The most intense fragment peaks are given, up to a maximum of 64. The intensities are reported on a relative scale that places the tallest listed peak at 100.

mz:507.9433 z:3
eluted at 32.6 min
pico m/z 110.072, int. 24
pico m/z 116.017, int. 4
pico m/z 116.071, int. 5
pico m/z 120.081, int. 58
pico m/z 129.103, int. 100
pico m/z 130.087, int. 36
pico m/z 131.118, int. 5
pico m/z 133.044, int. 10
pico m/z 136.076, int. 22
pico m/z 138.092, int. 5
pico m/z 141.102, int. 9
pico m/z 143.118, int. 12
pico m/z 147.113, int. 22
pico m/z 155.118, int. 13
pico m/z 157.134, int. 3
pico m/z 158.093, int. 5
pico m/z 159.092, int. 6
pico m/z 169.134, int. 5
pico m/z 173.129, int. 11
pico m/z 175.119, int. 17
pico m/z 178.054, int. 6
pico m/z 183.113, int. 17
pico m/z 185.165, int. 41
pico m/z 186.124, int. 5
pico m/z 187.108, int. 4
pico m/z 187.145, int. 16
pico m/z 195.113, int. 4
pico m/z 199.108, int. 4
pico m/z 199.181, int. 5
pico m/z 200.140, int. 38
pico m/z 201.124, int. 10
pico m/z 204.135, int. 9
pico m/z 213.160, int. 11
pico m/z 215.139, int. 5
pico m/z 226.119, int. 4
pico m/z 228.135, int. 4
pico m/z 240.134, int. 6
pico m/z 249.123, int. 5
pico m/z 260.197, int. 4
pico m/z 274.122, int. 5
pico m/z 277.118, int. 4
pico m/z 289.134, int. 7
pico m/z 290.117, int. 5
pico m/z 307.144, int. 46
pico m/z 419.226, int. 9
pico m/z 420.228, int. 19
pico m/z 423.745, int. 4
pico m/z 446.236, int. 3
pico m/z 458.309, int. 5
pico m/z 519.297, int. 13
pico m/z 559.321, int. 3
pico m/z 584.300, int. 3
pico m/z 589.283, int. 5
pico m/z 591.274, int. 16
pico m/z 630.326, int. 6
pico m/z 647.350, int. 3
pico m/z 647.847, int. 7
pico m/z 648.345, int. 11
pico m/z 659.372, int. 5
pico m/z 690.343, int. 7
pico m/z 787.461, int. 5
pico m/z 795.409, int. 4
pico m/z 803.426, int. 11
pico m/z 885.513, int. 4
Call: NLKKENFEVLC[Carbamidomethyl]K (prob. 99%)
Chemical formula: C67H112N18O20S
Monoisotopic mass: 1520.8021 Da
Precursor mass error: +3.9 ppm
Bond coverage: 7 of 11
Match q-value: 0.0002
Protein's organism: Bos taurus
Order not shown by the fragments: N1-L2, K3-N6
Peaks accounted for:
120.081: immonium F
129.103: y1-H2O+
130.087: y1-NH3+
133.044: immonium C(cam)
147.113: y1+
200.140: a2+
228.135: b2+
289.134: y2-H2O+
290.117: y2-NH3+
307.144: y2+
420.228: y3+
519.297: y4+
630.326: y5-H2O+
647.847: y10++
648.345: y5+
795.409: y6+

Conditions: The sample material stems from Homo sapiens. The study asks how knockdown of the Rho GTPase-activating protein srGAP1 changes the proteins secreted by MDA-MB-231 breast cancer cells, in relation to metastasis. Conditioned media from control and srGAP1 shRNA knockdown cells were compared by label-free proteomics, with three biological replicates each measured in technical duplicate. Recorded for this sample: strain: MDA-MB-231; material: conditioned medium (secretome); health: breast cancer; time: 48 h conditioning. The protease here was trypsin. These spectra were measured on Q Exactive HF.